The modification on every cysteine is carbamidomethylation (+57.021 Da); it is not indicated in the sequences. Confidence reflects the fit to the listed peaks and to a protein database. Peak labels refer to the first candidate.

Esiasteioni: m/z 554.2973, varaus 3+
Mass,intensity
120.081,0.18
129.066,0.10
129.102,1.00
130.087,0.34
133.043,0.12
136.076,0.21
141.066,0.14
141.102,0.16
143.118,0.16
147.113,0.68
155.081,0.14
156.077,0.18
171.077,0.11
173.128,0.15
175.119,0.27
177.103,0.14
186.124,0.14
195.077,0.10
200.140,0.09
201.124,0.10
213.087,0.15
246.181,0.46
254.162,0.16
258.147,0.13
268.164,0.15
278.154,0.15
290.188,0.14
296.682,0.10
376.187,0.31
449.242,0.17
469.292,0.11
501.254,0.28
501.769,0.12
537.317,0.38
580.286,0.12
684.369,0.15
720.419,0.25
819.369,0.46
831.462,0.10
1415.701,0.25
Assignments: y1 +K at 147.113 | y2 +V at 246.181 | y7 at 831.462 | b2 +KA at 200.140 | b5 +HQD at 580.286 | b12 at 1415.701 | y1-H2O at 129.102 | y1-NH3 at 130.087
Proposed sequence: KAHQDIHTQLQDVK
How sure: high, 90%
Intensity explained: 35%
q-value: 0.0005
Protein match: Golgi integral membrane protein 4 (Golim4, Q8BXA1)
Position in protein: 187-200
Measured neutral mass: 1659.870 Da

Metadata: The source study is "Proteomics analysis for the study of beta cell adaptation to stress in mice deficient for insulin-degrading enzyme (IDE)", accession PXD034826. The sample is from Mus musculus. Sample details: strain: NOD; material: pancreatic islets. Protease: trypsin. The measurements were made on timsTOF. Charge deconvolution was applied to those fragments whose charge was readable.